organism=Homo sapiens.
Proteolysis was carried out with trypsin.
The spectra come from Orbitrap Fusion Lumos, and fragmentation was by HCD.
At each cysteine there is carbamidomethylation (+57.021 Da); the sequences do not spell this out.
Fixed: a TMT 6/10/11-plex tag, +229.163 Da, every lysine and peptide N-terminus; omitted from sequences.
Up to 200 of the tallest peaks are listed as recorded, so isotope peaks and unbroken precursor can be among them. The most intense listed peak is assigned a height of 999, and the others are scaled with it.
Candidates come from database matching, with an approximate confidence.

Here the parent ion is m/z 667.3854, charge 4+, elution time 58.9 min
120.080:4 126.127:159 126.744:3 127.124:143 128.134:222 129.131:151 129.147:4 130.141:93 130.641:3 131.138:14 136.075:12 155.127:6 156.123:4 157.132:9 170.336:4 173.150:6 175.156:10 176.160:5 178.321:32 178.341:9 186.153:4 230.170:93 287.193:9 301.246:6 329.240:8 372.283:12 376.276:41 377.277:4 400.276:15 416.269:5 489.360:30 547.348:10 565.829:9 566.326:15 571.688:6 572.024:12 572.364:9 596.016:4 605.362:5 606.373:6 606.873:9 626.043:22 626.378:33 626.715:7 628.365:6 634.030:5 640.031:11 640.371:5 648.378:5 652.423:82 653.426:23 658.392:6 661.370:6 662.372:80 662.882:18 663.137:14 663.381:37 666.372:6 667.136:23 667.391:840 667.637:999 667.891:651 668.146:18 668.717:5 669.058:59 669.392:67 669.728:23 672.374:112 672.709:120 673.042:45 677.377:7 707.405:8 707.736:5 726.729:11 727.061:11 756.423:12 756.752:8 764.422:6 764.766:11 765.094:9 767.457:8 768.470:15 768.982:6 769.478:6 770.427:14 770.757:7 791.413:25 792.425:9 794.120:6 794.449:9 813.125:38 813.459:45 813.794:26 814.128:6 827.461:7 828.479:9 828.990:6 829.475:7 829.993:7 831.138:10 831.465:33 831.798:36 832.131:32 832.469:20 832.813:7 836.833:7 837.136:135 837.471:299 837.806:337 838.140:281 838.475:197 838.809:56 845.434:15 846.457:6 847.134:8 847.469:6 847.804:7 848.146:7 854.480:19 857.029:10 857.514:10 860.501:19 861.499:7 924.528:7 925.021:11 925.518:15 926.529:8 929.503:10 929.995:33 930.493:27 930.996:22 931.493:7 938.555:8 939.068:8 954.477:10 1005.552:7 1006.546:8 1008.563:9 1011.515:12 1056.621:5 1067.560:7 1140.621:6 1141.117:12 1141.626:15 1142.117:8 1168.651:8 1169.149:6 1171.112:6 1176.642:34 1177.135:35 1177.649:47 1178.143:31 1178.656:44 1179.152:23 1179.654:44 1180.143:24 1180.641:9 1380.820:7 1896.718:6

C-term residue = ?
The residue is lysine (K).

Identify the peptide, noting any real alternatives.
GLFDEYGSKKSDYIK (99%)

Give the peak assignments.
immonium F (120.080); tag reporter (126.127); tag reporter (127.124); tag reporter (128.134); tag reporter (129.131); tag reporter (130.141); tag reporter (131.138); immonium Y (136.075); cleaved tag (230.170); b_1 (287.193); a_2 (372.283); y_1 (376.276); y_1 13C (377.277); b_2 (400.276); y_2 (489.360); b_3 (547.348); y_9^3 (571.688); y_9^3 13C (572.024); y_6^2 (606.373); y_6^2 13C (606.873); y_10^3 (626.043); y_10^3 13C (626.378); y_10^3 13C2 (626.715); b_11^3 (634.030); y_3 (652.423); y_3 13C (653.426); b_4 (662.372); p-18^4 (662.882); p-17^4 (663.137); b_4 13C (663.381); p^4 (667.391); p^4 13C (667.637); p^4 13C2 (667.891); p^4 13C3 (668.146); y_11^3 (669.058); y_11^3 13C (669.392); y_11^3 13C2 (669.728); b_12^3 (672.374); b_12^3 13C (672.709); b_12^3 13C2 (673.042); y_12^3 (707.405); y_12^3 13C (707.736); b_13^3 (726.729); b_13^3 13C (727.061); y_13^3 (756.423); y_13^3 13C (756.752); b_14^3 (764.422); y_4 (767.457); b_5 (791.413); y_14^3 (794.120); y_14^3 13C (794.449); y_5 (854.480); y_9^2 (857.029); y_10^2 (938.555); b_6 (954.477)

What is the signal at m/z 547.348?
It is b_3 at m/z 547.348: the first 3 residues (GLF), charge 1+.